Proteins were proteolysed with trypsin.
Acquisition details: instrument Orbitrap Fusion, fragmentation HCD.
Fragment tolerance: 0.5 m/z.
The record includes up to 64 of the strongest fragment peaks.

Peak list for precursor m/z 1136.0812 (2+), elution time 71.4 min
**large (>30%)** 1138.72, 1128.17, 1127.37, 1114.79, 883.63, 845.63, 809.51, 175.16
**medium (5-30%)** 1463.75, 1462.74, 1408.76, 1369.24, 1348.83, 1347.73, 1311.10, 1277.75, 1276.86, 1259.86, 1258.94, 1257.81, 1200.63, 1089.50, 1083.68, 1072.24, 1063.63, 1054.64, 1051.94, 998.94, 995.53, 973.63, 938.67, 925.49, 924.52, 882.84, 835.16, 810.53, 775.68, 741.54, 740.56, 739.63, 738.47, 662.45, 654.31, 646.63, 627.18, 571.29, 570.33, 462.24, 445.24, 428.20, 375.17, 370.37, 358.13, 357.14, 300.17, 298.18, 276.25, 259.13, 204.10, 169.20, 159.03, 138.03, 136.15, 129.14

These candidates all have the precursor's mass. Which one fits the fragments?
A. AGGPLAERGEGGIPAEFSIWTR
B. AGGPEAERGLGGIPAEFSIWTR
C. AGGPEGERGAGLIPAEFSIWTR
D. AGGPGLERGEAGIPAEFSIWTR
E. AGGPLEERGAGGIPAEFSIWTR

Answer D: AGGPGLERGEAGIPAEFSIWTR.

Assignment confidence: 0.99
Identified fragments: 129.14 [b2] | 159.03 [W immonium] | 175.16 [y1] | 276.25 [y2] | 445.24 [y3-17] | 462.24 [y3] | 662.45 [y5] | 738.47 [b8] | 739.63 [b8 M+1] | 809.51 [y6] | 810.53 [y6 M+1] | 845.63 [y15^2+] | 924.52 [b10] | 925.49 [b10 M+1] | 938.67 [y7] | 995.53 [b11] | 1072.24 [y20^2+] | 1127.37 [prec-18^2+] | 1276.86 [y11] | 1277.75 [y11 M+1] | 1347.73 [y12] | 1348.83 [y12 M+1] | 1462.74 [b16] | 1463.75 [b16 M+1]